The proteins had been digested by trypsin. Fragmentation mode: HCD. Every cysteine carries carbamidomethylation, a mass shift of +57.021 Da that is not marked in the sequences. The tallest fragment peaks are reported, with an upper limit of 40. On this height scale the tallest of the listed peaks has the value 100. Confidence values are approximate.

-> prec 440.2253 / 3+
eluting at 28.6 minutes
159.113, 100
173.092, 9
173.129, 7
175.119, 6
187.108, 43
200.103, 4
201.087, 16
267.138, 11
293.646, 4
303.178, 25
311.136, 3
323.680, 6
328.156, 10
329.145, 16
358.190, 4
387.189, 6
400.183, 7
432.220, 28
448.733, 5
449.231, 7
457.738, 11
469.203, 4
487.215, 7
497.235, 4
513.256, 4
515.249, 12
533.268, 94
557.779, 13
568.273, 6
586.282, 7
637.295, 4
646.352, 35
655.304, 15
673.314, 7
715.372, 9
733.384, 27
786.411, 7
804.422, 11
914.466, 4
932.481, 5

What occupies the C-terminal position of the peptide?
It is arginine (R).

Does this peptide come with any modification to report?
Reportable modification: yes; deamidation on Q4.

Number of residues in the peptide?
It contains 12 residues.

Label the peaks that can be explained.
175.119 (y1), 303.178 (y2), 432.220 (y3), 533.268 (y4), 267.138 (y4(2+)), 646.352 (y5), 323.680 (y5(2+)), 733.384 (y6), 804.422 (y7), 932.481 (y8), 187.108 (b2), 387.189 (b4), 515.249 (b5), 586.282 (b6), 673.314 (b7), 715.372 (y6-H2O), 358.190 (y6-H2O(2+)), 914.466 (y8-H2O), 457.738 (y8-H2O(2+)), 557.779 (y10-H2O(2+)), 497.235 (b5-H2O), 568.273 (b6-H2O), 655.304 (b7-H2O), 159.113 (a2), 173.092 (int. AQ(+0.98)-CO), 200.103 (int. QA), 201.087 (int. AQ(+0.98)), 329.145 (int. AQ(+0.98)Q), 400.183 (int. AQ(+0.98)QA)

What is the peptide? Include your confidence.
1) SVAQ(+0.98)QASLTEQR (99%)

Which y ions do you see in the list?
y1, y2, y3, y4, y5, y6, y7 and y8.